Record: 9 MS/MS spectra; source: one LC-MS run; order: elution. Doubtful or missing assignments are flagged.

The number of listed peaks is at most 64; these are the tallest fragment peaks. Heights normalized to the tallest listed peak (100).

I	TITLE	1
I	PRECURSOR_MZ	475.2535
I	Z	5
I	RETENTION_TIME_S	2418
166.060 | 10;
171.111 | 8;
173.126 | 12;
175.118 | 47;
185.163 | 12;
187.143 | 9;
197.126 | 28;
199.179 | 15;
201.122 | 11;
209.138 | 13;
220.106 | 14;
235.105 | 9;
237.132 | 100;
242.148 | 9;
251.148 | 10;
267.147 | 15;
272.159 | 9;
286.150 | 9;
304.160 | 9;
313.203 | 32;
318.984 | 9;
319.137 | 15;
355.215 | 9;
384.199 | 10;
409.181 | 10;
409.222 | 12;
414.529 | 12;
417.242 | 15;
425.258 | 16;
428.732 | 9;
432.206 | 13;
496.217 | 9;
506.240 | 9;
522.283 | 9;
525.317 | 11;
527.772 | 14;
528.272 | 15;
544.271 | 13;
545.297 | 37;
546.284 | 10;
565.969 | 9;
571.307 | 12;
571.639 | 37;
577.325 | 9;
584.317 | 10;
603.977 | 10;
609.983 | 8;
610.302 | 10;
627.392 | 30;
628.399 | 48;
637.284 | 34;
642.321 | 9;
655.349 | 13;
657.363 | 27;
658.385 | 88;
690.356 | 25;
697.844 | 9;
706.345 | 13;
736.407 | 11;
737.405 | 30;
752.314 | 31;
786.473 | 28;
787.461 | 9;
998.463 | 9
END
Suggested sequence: SSKELDFLREENHKLQLER selected as M+1 (90%)
Explained intensity: 30% | Organism: Homo sapiens
Assignments: 175.118 [y_1], 286.150 [y_2-H2O], 304.160 [y_2], 417.242 [y_3], 432.206 [b_4], 522.283 [y_12+++], 528.272 [b_5-NH3], 545.297 [b_5], 571.307 [y_13+++], 571.639 [y_13+++ isotope], 658.385 [y_5], 690.356 [y_16+++], 786.473 [y_6]

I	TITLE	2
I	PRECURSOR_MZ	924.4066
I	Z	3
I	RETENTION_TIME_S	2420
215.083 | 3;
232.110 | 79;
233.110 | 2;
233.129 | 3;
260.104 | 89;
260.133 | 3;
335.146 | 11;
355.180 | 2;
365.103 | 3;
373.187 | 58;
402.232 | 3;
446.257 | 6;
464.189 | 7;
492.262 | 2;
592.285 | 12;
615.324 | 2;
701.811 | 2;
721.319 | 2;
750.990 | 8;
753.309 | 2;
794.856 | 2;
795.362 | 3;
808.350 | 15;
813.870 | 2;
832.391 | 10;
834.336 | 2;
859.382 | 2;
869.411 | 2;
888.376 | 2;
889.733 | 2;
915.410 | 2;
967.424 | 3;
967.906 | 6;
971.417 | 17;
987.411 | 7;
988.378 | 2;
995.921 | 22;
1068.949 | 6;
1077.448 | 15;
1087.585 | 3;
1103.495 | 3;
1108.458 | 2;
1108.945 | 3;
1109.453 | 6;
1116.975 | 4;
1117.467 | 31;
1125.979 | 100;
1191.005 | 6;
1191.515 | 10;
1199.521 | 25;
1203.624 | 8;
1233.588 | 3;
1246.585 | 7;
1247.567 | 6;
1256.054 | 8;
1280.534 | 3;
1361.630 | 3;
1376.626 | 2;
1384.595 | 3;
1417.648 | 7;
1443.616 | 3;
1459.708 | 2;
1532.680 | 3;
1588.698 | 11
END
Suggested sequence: C[Carbamidomethyl]VLFPYGGC[Carbamidomethyl]QGNGNKFYSEKEC[Carbamidomethyl]R selected as M+1 (90%)
Explained intensity: 81% | Organism: Homo sapiens
Assignments: 232.110 [a_2], 260.104 [b_2], 335.146 [y_2], 355.180 [b_3-H2O], 373.187 [b_3], 464.189 [y_3], 592.285 [y_4], 721.319 [y_5], 794.856 [y_13++], 795.362 [y_13++ isotope], 808.350 [y_6], 967.424 [y_16++], 971.417 [y_7], 987.411 [y_17-NH3++], 995.921 [y_17++], 1068.949 [y_18-NH3++], 1077.448 [y_18++], 1116.975 [y_19-H2O++], 1117.467 [y_19-NH3++], 1125.979 [y_19++], 1191.005 [y_20-NH3++], 1191.515 [y_20-NH3++ isotope], 1199.521 [y_20++], 1246.585 [y_9], 1256.054 [y_21++], 1417.648 [y_11], 1588.698 [y_13]

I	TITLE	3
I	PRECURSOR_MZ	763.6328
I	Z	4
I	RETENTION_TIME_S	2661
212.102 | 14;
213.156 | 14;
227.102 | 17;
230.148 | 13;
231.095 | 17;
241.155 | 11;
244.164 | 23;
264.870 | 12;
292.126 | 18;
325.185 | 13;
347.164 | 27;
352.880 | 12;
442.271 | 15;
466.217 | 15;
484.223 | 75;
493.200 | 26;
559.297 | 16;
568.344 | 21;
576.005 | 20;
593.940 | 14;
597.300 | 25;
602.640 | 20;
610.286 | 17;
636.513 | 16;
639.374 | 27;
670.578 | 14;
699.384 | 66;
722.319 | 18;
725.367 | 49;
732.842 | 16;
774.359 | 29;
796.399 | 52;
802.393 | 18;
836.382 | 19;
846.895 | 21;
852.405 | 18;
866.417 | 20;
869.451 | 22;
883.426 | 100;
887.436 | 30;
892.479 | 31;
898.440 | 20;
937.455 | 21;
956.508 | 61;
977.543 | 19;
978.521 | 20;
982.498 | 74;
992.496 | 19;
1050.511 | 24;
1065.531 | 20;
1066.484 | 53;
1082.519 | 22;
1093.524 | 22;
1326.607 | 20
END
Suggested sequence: SSKAEAEALYQTKYQELQVSAQLHGDR selected as M+1 (55%) or SSKAEAEALYQTKYQ[Deamidated]ELQVSAQLHGDR (20%) or SSKAEAEALYQTKYQELQ[Deamidated]VSAQLHGDR (10%) or SSKAEAEALYQ[Deamidated]TKYQELQVSAQLHGDR (5%)
Organism: Homo sapiens
Assignments, taking the likeliest candidate: 230.148 [internal TK], 292.126 [internal YQ], 347.164 [y_3], 466.217 [y_4-H2O], 484.223 [y_4], 597.300 [y_5], 725.367 [y_6], 774.359 [b_8], 796.399 [y_7], 866.417 [y_8-NH3], 883.426 [y_8], 887.436 [b_9], 982.498 [y_9], 992.496 [y_17-NH3++], 1050.511 [b_10], 1082.519 [y_18++], 1093.524 [y_10-NH3]

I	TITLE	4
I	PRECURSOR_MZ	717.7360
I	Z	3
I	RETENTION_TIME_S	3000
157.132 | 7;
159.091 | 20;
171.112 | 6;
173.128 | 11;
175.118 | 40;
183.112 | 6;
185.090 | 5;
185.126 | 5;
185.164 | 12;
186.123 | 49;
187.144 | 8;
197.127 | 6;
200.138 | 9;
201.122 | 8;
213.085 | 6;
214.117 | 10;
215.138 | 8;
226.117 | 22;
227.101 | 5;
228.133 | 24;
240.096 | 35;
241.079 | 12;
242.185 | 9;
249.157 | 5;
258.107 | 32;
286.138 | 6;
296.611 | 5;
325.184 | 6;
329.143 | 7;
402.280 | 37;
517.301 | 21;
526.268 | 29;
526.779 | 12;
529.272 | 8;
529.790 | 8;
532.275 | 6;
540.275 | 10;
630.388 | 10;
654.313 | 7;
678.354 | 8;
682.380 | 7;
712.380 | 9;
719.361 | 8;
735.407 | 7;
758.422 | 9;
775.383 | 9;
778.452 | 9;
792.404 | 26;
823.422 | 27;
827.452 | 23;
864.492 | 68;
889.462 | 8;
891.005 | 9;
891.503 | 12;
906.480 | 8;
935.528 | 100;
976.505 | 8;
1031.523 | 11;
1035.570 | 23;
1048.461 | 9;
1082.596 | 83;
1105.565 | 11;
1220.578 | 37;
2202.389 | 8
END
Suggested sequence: EQIKVLNDKFASFIDKVR selected as M+1 (65%) or EQIKVLN[Deamidated]DKFASFIDKVR (25%)
Organism: Homo sapiens
Assignments, taking the likeliest candidate: 175.118 [y_1], 200.138 [internal LN-CO], 228.133 [internal LN], 240.096 [b_2-H2O], 241.079 [b_2-NH3], 242.185 [internal IK], 258.107 [b_2], 402.280 [y_3], 517.301 [y_4], 630.388 [y_5], 864.492 [y_7], 935.528 [y_8], 1082.596 [y_9]

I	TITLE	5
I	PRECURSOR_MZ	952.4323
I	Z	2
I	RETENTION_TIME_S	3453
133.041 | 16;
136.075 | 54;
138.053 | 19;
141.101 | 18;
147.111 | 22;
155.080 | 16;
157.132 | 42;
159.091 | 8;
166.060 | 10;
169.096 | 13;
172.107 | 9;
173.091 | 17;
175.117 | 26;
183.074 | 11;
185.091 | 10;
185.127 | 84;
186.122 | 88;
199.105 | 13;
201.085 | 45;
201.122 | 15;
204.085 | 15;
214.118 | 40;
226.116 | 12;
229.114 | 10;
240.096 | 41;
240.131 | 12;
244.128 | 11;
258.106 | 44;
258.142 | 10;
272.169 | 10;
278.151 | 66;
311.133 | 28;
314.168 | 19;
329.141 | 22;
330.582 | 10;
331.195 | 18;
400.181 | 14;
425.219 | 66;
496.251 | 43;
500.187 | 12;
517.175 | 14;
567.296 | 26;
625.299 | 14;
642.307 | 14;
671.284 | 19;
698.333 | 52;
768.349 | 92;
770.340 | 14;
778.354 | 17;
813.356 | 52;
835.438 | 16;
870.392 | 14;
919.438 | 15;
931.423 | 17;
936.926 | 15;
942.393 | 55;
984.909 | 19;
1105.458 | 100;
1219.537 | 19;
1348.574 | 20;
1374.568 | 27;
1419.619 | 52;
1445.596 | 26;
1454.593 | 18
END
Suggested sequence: LAEQAER[Deamidated]YEDMAAFMK (99%)
Explained intensity: 55% | Organism: Homo sapiens
Assignments: 136.075 [immonium Y], 147.111 [y_1], 157.132 [a_2], 173.091 [internal AE-CO], 183.074 [internal AE-H2O], 185.127 [b_2], 201.085 [internal AE], 240.096 [internal EQ-H2O], 258.106 [internal EQ], 278.151 [y_2], 311.133 [internal AEQ-H2O], 314.168 [b_3], 329.141 [internal AEQ], 400.181 [internal AEQA], 425.219 [y_3], 496.251 [y_4], 567.296 [y_5], 642.307 [b_6], 698.333 [y_6], 813.356 [y_7], 942.393 [y_8], 1105.458 [y_9], 1374.568 [y_11-NH3], 1445.596 [y_12-NH3]

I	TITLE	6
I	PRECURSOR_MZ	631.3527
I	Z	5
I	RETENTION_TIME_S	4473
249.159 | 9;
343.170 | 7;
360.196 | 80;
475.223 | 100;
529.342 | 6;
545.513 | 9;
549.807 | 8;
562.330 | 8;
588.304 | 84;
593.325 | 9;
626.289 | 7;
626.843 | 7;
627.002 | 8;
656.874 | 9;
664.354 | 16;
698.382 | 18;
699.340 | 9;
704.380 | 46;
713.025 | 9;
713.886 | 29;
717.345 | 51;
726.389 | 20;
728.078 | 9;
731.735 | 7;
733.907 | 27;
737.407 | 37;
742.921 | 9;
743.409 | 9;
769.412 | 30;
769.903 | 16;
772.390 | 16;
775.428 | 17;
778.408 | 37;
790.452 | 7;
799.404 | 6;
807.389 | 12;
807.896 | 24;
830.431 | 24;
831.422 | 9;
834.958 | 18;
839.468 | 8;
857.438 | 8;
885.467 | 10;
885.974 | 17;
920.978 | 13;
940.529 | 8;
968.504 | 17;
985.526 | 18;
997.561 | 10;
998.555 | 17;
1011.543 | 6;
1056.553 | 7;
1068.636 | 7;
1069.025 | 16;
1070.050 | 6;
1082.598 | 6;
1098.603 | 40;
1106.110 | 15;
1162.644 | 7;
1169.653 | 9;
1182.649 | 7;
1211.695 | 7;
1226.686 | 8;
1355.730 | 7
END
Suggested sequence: TIEELRDKILTATIENNRVILEIDNAR (99%)
Explained intensity: 67% | Organism: Homo sapiens
Assignments: 343.170 [y_3-NH3], 360.196 [y_3], 475.223 [y_4], 549.807 [b_9++], 588.304 [y_5], 656.874 [b_11++], 699.340 [y_6-H2O], 704.380 [b_18+++], 713.886 [y_12++], 717.345 [y_6], 733.907 [b_13-H2O++], 737.407 [b_19+++], 742.921 [b_13++], 769.412 [y_13-H2O++], 769.903 [y_13-NH3++], 778.408 [y_13++], 790.452 [b_14-H2O++], 830.431 [y_7], 834.958 [y_14++], 857.438 [b_7], 885.467 [y_15++], 885.974 [y_15++ isotope], 920.978 [y_16++], 968.504 [b_8-NH3], 985.526 [b_8], 1098.603 [b_9], 1211.695 [b_10]

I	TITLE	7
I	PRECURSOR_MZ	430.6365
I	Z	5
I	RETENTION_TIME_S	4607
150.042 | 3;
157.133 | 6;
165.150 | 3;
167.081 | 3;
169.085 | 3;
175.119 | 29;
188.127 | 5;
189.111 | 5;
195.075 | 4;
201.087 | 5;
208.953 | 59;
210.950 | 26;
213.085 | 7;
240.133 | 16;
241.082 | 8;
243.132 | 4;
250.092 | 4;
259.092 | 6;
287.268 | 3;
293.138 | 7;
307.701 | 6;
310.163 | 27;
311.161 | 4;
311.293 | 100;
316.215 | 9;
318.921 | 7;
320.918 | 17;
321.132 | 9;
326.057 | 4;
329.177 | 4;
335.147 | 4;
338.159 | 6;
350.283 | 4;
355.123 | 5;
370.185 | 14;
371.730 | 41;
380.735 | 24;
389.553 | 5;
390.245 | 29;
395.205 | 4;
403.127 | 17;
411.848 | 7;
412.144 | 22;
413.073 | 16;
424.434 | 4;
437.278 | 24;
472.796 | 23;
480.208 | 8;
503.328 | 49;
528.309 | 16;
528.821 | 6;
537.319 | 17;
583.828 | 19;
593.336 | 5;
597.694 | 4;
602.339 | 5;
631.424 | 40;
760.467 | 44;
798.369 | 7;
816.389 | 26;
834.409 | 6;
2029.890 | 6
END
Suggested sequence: EENGLKYIEEAIEKLSKR (99%)
Explained intensity: 47% | Organism: Homo sapiens
Assignments: 175.119 [y_1], 201.087 [internal EA], 241.082 [b_2-H2O], 243.132 [internal IE], 259.092 [b_2], 307.701 [y_5-NH3++], 316.215 [y_5++], 355.123 [b_3-H2O], 371.730 [y_6-H2O++], 380.735 [y_6++], 390.245 [y_3], 412.144 [b_4-H2O], 437.278 [y_7++], 472.796 [y_8++], 503.328 [y_4], 528.309 [y_9-H2O++], 537.319 [y_9++], 631.424 [y_5], 760.467 [y_6], 816.389 [b_7-H2O]

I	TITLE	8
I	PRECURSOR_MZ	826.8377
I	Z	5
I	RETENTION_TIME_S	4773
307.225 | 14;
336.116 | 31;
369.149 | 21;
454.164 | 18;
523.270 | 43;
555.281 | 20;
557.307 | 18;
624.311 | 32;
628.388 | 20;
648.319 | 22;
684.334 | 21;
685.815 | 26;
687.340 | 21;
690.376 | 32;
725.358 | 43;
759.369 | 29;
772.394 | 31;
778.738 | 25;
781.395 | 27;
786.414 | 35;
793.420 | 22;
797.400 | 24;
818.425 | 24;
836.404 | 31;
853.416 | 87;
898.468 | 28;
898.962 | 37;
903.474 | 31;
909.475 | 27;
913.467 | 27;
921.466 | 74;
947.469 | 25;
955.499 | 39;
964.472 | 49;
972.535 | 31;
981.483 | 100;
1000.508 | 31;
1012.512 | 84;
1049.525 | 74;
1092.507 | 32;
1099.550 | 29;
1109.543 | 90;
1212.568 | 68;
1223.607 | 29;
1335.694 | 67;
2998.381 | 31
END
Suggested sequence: FASFIDKVQFLEQQNKVLETKWNLLQQQTTTTSSK selected as M+1 (60%) or FASFIDKVQFLEQQN[Deamidated]KVLETKWNLLQQQTTTTSSK (10%) or FASFIDKVQFLEQ[Deamidated]QNKVLETKWNLLQQQTTTTSSK (5%) or FASFIDKVQFLEQQ[Deamidated]NKVLETKWNLLQQQTTTTSSK (5%)
Assignments, taking the likeliest candidate: 523.270 [y_5], 555.281 [y_10++], 624.311 [y_6], 725.358 [y_7], 818.425 [y_14++], 836.404 [y_8-NH3], 853.416 [y_8], 898.468 [b_15++], 898.962 [b_15++ isotope], 964.472 [y_9-NH3], 981.483 [y_9], 1092.507 [y_10-NH3], 1109.543 [y_10], 1335.694 [y_12]

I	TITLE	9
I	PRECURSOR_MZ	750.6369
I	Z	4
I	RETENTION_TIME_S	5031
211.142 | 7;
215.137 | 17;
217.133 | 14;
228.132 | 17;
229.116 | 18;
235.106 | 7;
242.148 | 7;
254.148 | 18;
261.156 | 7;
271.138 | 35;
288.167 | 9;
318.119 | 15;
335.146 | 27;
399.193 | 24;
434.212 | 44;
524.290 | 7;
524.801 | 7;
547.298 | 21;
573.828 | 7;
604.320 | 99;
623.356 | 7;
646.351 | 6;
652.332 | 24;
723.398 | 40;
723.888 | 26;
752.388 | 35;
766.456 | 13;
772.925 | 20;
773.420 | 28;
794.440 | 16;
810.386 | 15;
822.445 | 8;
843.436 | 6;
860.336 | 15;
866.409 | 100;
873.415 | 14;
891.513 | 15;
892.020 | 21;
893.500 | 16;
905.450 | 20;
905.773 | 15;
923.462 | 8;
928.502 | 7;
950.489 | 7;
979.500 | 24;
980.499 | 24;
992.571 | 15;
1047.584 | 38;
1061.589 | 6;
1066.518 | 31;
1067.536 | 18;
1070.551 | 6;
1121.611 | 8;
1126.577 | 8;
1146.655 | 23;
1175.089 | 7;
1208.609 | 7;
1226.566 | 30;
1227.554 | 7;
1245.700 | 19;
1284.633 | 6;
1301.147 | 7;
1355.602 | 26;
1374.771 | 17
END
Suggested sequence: AQAQPGVPLRELGQVVEC[Carbamidomethyl]SLDFGLVC[Carbamidomethyl]R selected as M+1 (90%)
Explained intensity: 56% | Organism: Homo sapiens
Assignments: 211.142 [internal PL], 228.132 [internal QV], 229.116 [internal VE], 254.148 [internal PGV], 271.138 [b_3], 318.119 [y_2-NH3], 335.146 [y_2], 399.193 [b_4], 434.212 [y_3], 547.298 [y_4], 604.320 [y_5], 652.332 [b_7], 723.398 [b_14++], 772.925 [b_15++], 773.420 [b_15++ isotope], 822.445 [b_16++], 866.409 [y_7], 979.500 [y_8], 980.499 [y_8 isotope], 1066.518 [y_9], 1226.566 [y_10], 1355.602 [y_11]

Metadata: Organism(s): Homo sapiens. Experimental condition: material: urine; method: MStern blot, Q Exactive, 75 min gradient, DDA. Digestion: trypsin. MS/MS fragmentation: HCD.